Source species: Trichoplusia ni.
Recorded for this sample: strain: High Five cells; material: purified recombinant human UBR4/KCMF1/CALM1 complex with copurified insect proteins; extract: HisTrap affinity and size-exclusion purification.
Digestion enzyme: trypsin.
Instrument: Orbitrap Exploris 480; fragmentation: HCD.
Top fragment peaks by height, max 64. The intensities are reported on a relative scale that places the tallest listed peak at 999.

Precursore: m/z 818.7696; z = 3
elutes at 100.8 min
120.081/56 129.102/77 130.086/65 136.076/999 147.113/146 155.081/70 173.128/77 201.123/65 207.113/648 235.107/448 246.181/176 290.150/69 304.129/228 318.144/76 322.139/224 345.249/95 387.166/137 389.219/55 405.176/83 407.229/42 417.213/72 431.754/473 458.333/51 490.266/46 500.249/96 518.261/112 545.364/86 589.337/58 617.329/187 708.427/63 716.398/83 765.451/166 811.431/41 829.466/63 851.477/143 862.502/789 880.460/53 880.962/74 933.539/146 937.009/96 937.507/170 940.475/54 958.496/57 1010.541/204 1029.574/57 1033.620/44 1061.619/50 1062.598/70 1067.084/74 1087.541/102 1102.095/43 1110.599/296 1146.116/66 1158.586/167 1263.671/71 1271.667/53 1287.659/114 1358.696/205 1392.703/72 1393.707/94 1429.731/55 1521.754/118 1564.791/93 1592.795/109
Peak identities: y(1) 147.113, y(2) 246.181, y(3) 345.249, y(3)++ 173.128, y(4) 458.333, y(5) 545.364, y(6) 708.427, y(7) 765.451, y(8) 862.502, y(8)++ 431.754, y(9) 933.539, y(16)++ 880.460, y(17)++ 937.009, y(18)++ 1010.541, y(19)++ 1067.084, y(20)++ 1110.599, y(21)++ 1146.116, b(2) 235.107, b(3) 322.139, b(7) 851.477, b(9) 1061.619, b(11) 1263.671, b(12) 1392.703, b(13) 1521.754, b(14) 1592.795, y(1)-H2O 129.102, y(1)-NH3 130.086, y(20)-NH3++ 1102.095, b(3)-H2O 304.129, b(4)-H2O 417.213, a(2) 207.113, a(9) 1033.620, a(14) 1564.791, internal-PG 155.081, internal-SL 201.123, internal-PGY 318.144, internal-PGYS 405.176, internal-PGYSL 518.261, internal-PGYSLV 617.329, immonium F 120.081, immonium Y 136.076, y(16)++ iso1 880.962, y(17)++ iso1 937.507, b(12) iso1 1393.707
Best match: YASLFLRPISDEEAPGYSLVVK, 99%
PTMs: none; Precursor mass error: +1.1 ppm; Matched intensity: 82%; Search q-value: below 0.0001; Order taken from the database: P8-I9, S10-D11